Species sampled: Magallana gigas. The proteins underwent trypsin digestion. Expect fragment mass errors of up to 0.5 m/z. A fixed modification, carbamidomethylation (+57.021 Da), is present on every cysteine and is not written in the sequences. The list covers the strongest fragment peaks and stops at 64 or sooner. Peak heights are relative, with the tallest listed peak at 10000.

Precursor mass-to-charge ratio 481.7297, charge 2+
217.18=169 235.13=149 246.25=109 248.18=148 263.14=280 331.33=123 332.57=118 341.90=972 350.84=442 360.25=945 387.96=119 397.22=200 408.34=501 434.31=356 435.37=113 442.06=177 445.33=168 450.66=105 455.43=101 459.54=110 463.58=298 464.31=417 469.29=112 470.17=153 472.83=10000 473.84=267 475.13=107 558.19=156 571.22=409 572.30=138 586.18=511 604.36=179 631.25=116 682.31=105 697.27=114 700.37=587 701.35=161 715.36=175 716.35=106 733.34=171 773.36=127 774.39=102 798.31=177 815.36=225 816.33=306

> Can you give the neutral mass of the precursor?
Take the m/z, subtract 1.00728, multiply what remains by 2, and you get 961.445 Da.

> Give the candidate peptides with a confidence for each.
FDEHSVTK
How sure: 90%

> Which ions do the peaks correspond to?
* 472.83 = precursor-18^2
* 341.90 = y6-18^2
* 700.37 = y6
* 408.34 = y7^2
* 350.84 = y6^2
* 571.22 = y5
* 434.31 = y4
* 816.33 = b7
* 263.14 = b2
* 815.36 = y7
* 701.35 = y6 isotope
* 572.30 = y5 isotope
* 435.37 = y4 isotope

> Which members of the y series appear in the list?
y4, y5, y6 and y7.

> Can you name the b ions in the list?
b2 and b7.

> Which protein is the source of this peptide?
Small ribosomal subunit protein mS35 mitochondrial conserved domain-containing protein (A0A8W8JKB5), residues 199 to 206.

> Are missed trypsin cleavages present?
No missed cleavages.